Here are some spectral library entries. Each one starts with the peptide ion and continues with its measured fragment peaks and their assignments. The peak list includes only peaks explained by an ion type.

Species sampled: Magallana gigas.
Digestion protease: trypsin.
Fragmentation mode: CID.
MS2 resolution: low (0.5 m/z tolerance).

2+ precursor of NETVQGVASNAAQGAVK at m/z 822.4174
327.15	12	b3-18
345.15	7	b3
374.26	13	y4
426.21	19	b4-18
444.22	5	b4
485.36	5	y5-17
502.27	10	y5
554.33	5	b5-18
572.24	8	b5
573.32	14	y6
574.29	5	y6 iso1
629.27	6	b6
644.36	15	y7
710.41	17	b7-18
711.35	18	b7-17
728.35	26	b7
729.47	11	b7 iso1
758.40	19	y8
759.45	7	y8 iso1
781.36	5	b8-18
782.45	13	b8-17
783.36	7	b8-17 iso1
799.43	13	b8
800.42	8	b8 iso1
813.60	44	precursor-18^2
845.43	47	y9
846.46	18	y9 iso1
886.39	6	b9
916.46	100	y10
917.47	46	y10 iso1
1000.57	5	b10
1015.56	10	y11
1016.56	5	y11 iso1
1071.56	8	b11
1072.51	56	y12
1073.52	33	y12 iso1
1183.65	6	y13-17
1184.59	5	y13-17 iso1
1200.63	44	y13
1201.59	33	y13 iso1
1270.63	9	b13
1299.70	6	y14
1398.69	7	b15
1497.70	11	b16
1498.65	8	b16 iso1
How sure: very strong

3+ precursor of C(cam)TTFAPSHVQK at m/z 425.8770
234.13	12	a2
262.15	18	b2
348.42	60	y6^2
363.09	5	b3
419.91	22	precursor-18^3
457.42	26	y8^2
507.92	100	y9^2
510.37	19	b4
598.31	6	y5
695.38	28	y6
696.36	10	y6 iso1
766.42	9	y7
767.40	4	y7 iso1
How sure: very strong